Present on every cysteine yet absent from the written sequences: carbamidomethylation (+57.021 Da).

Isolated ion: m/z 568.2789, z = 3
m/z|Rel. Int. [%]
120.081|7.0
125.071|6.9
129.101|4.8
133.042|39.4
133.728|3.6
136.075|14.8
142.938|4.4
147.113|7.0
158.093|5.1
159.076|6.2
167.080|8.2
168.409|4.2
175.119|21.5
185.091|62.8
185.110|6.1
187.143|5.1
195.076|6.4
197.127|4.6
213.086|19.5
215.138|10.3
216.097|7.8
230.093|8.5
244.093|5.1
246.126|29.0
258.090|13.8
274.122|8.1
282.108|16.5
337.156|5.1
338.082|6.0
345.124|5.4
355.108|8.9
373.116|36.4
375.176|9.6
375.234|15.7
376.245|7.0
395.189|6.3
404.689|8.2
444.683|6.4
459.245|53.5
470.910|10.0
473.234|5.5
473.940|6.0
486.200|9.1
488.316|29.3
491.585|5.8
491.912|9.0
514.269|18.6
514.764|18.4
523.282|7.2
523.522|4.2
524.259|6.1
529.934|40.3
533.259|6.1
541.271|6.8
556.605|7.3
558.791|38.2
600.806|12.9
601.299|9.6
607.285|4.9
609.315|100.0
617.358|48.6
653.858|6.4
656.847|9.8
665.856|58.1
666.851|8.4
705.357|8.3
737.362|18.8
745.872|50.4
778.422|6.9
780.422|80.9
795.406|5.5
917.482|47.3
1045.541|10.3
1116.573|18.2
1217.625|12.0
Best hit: DPCLTAQHYEISLR
Conf.: high, 99%
Other candidates: none close
Error: +0.2 ppm | Share of listed intensity explained: 79% | Bond coverage: 12 of 13 | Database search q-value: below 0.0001 | Protein: Putative 6-phosphogluconolactonase (Y57G11C.3, O18229) | Protein positions: 120-133 | Measured neutral mass: 1701.815 Da
Peaks accounted for:
133.042 → Imm-C(cam)
136.075 → Imm-Y
158.093 → y1-17
175.119 → y1
185.091 → a2
187.143 → int. LT-28
195.076 → b2-18
197.127 → int. LT-18
213.086 → b2
215.138 → int. LT
230.093 → int. PC-28
246.126 → int. CL-28
258.090 → int. PC
274.122 → int. CL
345.124 → a3
355.108 → b3-18
373.116 → b3
375.234 → y3
459.245 → y7(2+)
486.200 → b4
488.316 → y4
514.269 → y8-18(2+)
514.764 → y8-17(2+)
529.934 → y13(3+)
558.791 → y9(2+)
600.806 → y10-17(2+)
609.315 → y10(2+)
617.358 → y5
656.847 → y11-18(2+)
665.856 → y11(2+)
737.362 → y12-17(2+)
745.872 → y12(2+)
780.422 → y6
917.482 → y7
1045.541 → y8
1116.573 → y9
1217.625 → y10

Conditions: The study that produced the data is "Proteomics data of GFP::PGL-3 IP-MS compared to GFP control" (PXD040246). The origin of the sample is Caenorhabditis elegans. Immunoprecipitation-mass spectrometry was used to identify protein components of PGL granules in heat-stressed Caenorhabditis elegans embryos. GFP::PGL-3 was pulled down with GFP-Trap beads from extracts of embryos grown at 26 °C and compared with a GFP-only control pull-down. Sample details: material: embryos; treatment: heat stress (26 °C); extract: GFP-Trap immunoprecipitation. Proteins were proteolysed with trypsin. These are HCD spectra acquired on Orbitrap Exploris 480.